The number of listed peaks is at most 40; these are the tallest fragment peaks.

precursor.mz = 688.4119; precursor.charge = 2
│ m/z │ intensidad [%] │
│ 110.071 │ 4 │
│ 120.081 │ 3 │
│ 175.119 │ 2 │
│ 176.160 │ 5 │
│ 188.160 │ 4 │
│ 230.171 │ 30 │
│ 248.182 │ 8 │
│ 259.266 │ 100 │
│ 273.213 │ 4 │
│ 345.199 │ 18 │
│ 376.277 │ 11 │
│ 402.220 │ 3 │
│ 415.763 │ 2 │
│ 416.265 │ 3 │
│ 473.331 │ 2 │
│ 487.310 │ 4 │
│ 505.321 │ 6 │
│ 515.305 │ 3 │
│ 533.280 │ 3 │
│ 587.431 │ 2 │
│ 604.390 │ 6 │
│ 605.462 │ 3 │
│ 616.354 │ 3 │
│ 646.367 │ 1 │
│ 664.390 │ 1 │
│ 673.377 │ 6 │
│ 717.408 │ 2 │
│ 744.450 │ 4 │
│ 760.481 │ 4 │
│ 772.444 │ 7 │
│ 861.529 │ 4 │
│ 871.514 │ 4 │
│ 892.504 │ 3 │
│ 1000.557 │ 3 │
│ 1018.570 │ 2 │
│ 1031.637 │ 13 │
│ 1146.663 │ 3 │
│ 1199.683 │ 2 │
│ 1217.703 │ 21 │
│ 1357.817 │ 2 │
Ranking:
#1 [+229.1629]-N[+0.9840]GLTGVVEK[+229.1629]	almost certain
PTMs: a TMT 6/10/11-plex tag on the N-terminus, deamidation on N1 and a TMT 6/10/11-plex tag on K9
Elemental formula: C55[13C]8H108N12[15N]2O19
Theoretical neutral mass: 1374.8124 Da
Intensity explained: 41%
Cleavages seen: 8 of 8
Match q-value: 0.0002
Source protein: Uncharacterized protein YkvS (ykvS, O31684)
Neutral mass: 1374.809 Da
Peak assignments: 376.277 -> y(1) | 505.321 -> y(2) | 604.390 -> y(3) | 760.481 -> y(5) | 861.529 -> y(6) | 1031.637 -> y(8) | 345.199 -> b(1) | 402.220 -> b(2) | 515.305 -> b(3) | 616.354 -> b(4) | 673.377 -> b(5) | 772.444 -> b(6) | 871.514 -> b(7) | 1000.557 -> b(8) | 487.310 -> a(3) | 744.450 -> a(6) | 230.171 -> whole tag

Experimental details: Sampled organism(s): Bacillus subtilis PY79. The sample: strain: PY79; material: mature spores; extract: high pH reversed-phase peptide fraction; fraction: 3. The digestion used trypsin. Instrument = Orbitrap Fusion.